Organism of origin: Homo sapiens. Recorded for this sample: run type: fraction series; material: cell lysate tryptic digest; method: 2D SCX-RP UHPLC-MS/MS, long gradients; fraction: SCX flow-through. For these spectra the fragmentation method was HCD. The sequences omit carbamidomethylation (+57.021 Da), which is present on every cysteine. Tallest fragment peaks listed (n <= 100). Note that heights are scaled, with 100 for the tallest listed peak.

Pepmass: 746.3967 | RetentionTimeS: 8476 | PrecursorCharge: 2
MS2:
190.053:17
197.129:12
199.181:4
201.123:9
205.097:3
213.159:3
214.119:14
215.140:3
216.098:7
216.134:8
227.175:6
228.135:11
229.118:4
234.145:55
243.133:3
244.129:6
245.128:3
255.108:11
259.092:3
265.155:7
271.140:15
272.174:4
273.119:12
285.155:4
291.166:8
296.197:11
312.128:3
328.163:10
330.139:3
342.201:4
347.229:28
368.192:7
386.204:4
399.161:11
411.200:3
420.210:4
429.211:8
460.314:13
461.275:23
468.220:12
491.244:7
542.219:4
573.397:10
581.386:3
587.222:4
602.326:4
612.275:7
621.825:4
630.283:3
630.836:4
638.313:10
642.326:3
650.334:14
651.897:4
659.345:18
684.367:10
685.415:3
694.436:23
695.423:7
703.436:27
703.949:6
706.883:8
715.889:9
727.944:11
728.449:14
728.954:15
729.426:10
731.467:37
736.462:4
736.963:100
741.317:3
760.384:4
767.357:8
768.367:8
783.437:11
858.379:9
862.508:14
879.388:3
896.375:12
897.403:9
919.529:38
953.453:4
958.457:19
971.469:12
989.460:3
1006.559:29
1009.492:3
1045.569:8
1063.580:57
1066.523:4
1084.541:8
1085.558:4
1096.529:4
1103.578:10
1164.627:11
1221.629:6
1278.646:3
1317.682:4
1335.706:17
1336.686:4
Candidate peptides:
1) [Carbamyl]-LGGGTGSGMGTLLISK [50%]
2) [Carbamyl]-LGGGTGSGMGTLLLSK [50%]
The sequence fits with Ile and with Leu.
Measured neutral mass: 1490.779 Da
Fragment matches, assuming the first:
- 234.145: y2
- 347.229: y3
- 460.314: y4
- 573.397: y5
- 731.467: y7
- 862.508: y8
- 919.529: y9
- 1006.559: y10
- 1063.580: y11
- 1164.627: y12
- 1335.706: y15
- 214.119: b2
- 271.140: b3
- 328.163: b4
- 429.211: b5
- 630.283: b8
- 216.134: y2-H2O
- 1045.569: y11-H2O
- 602.326: y13-H2O++
- 630.836: y14-H2O++
- 1317.682: y15-H2O
- 659.345: y15-H2O++
- 411.200: b5-H2O
- 468.220: b6-H2O
- 612.275: b8-H2O
- 216.098: GGT internal
- 273.119: GGGT internal